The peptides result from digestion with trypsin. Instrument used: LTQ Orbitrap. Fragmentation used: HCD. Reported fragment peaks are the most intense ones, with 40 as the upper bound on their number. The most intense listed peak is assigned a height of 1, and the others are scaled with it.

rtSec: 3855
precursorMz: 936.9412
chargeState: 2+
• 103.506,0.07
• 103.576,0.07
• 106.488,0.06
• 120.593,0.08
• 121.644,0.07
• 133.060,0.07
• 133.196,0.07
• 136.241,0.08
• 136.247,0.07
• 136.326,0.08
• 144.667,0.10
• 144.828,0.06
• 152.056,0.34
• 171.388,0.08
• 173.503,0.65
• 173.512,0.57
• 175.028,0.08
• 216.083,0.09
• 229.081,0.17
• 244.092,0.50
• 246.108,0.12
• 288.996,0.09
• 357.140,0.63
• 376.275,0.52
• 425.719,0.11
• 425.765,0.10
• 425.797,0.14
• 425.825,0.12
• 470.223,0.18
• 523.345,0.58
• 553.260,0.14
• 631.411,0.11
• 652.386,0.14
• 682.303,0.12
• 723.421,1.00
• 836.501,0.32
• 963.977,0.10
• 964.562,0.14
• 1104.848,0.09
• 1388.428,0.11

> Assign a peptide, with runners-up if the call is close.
{"(ac)-ADQLT(ph)EEQIAEFK(tmt)": "near certain"}

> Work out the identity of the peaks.
229.081 = b2+, 244.092 = internal-DQ, 357.140 = b3+, 376.275 = y1+, 470.223 = b4+, 523.345 = y2+, 553.260 = b5-H3PO4+, 652.386 = y3+, 682.303 = b6-H3PO4+, 723.421 = y4+, 836.501 = y5+, 964.562 = y6+

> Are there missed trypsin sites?
None were missed.